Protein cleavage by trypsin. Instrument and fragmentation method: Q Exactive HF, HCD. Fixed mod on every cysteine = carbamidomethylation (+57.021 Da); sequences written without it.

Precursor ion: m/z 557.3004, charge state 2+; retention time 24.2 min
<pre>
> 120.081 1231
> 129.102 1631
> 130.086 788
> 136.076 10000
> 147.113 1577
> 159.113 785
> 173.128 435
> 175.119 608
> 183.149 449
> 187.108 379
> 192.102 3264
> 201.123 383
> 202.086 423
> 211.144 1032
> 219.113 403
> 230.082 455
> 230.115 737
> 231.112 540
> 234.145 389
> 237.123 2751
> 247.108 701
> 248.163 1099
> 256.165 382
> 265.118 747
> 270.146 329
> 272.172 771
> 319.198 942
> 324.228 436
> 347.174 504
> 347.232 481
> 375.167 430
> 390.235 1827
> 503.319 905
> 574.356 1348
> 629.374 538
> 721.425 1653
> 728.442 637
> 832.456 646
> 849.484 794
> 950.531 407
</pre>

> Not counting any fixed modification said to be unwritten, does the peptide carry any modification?
Negative.

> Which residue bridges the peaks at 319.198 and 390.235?
A difference of 71.037 is observed; it matches alanine (A), residue mass 71.037.

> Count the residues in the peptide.
Peptide length = 10 residues.

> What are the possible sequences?
YTQFAIAATK, very high

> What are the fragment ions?
120.081: imm. F, 129.102: y1-H2O, 130.086: y1-NH3, 136.076: imm. Y, 147.113: y1, 219.113: internal FA, 230.115: internal TQ, 237.123: a2, 247.108: b2-H2O, 248.163: y2, 256.165: internal AIA, 265.118: b2, 319.198: y3, 347.174: internal QFA, 375.167: b3-H2O, 390.235: y4, 503.319: y5, 574.356: y6, 721.425: y7, 832.456: y8-NH3, 849.484: y8, 950.531: y9

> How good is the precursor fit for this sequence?
The theoretical value, m/z 557.3006, yields a relative error of -0.3 ppm.

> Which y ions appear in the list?
y1, y2, y3, y4, y5, y6, y7, y8 and y9.